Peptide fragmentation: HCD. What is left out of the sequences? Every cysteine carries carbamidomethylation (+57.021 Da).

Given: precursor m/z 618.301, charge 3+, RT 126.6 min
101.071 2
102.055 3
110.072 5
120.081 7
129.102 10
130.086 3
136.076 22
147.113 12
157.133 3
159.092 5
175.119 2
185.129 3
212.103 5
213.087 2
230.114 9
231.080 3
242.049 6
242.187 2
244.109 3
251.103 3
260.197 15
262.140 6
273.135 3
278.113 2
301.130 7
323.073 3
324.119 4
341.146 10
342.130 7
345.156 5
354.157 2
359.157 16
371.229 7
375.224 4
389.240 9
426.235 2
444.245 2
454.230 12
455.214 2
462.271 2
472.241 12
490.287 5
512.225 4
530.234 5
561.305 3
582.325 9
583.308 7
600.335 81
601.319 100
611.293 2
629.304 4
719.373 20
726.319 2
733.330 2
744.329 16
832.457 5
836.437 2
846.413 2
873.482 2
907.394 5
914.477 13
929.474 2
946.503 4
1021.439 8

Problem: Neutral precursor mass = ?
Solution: The expression (m/z − 1.00728) × 3 evaluates to 1851.881 Da.

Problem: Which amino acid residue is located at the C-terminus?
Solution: K, that is, lysine.

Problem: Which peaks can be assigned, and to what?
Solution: {"147.113": "y1 +K", "262.140": "y2 +D", "375.224": "y3 +L", "561.305": "y4 +W", "719.373": "y6 +TG", "832.457": "y7 +I", "946.503": "y8 +N", "301.130": "b2 +HY", "530.234": "b5 +AGT", "629.304": "b6 +V", "744.329": "b7 +D", "907.394": "b8 +Y", "1021.439": "b9 +N", "129.102": "y1-H2O", "130.086": "y1-NH3", "929.474": "y8-NH3", "354.157": "b3-H2O", "512.225": "b5-H2O", "611.293": "b6-H2O", "726.319": "b7-H2O", "273.135": "a2", "212.103": "int(AGT-H2O)", "230.114": "int(AGT)", "345.156": "int(TGW)", "110.072": "immonium H", "136.076": "immonium Y", "159.092": "immonium W"}

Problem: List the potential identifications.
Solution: HYAGTVDYNITGWLDK
Estimated probability: 99%

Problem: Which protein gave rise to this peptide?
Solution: Myosin-8 (MYH8, P13535), residues 584 to 599.

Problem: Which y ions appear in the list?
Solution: y1, y2, y3, y4, y6, y7 and y8.